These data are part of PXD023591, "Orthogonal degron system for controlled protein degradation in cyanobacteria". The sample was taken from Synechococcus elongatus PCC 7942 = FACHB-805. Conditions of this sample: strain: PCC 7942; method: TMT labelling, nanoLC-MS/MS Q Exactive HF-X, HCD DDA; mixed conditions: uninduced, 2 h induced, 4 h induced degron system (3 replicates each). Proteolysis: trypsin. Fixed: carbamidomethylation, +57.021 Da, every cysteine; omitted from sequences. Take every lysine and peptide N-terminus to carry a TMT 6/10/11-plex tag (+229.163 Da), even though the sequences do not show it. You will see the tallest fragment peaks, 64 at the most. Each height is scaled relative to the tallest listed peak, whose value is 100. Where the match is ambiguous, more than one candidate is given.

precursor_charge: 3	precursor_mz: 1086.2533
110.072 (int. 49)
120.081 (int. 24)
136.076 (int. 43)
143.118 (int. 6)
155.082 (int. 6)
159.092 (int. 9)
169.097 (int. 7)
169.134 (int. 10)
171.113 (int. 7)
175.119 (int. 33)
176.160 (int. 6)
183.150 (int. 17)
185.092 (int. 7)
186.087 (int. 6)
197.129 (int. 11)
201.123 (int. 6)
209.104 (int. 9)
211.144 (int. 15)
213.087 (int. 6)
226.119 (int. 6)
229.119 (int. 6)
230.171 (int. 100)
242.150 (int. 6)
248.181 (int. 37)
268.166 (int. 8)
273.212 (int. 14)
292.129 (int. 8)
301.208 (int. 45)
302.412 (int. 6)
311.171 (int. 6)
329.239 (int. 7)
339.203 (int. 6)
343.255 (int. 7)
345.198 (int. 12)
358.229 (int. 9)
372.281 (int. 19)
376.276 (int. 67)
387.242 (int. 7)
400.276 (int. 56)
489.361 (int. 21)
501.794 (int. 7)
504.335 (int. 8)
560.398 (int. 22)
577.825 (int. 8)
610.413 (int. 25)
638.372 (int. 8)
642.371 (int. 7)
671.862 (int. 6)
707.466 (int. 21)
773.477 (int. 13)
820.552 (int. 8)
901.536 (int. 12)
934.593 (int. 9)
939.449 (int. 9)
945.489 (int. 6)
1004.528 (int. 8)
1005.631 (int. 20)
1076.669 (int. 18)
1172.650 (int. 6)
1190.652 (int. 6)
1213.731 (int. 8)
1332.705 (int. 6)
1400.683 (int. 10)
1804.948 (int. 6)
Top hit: AVPIYQTTSYVFEDAEHAANLFALK 99%
Modifications: only the fixed ones; Molecular formula: C146[13C]8H232N32[15N]2O43; Mass error: +4.9 ppm; Matched intensity: 69%; Backbone bonds with an ion: 15 of 24; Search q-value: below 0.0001; Protein match: O-acetylhomoserine/O-acetylserine sulfhydrylase (Synpcc7942_0370, Q31RB7); Location: 24-48; Species: Synechococcus elongatus; Observed mass: 3255.738 Da; Order taken from the database: P3-I4, T7-V11, F12-E16
Peak assignments: H immonium (110.072), F immonium (120.081), Y immonium (136.076), internal VP-CO (169.134), internal PI-CO (183.150), internal AN (186.087), internal VP (197.129), internal HA (209.104), internal PI (211.144), tag ion (230.171), a1 (273.212), internal YQ (292.129), b1 (301.208), a2 (372.281), y1 (376.276), b2 (400.276), y2 (489.361), y3 (560.398), b4 (610.413), y4 (707.466), b5 (773.477), y5 (820.552), b6 (901.536), y6 (934.593), y7 (1005.631), y8 (1076.669), b9-H2O (1172.650), y9 (1213.731), y14 (1804.948)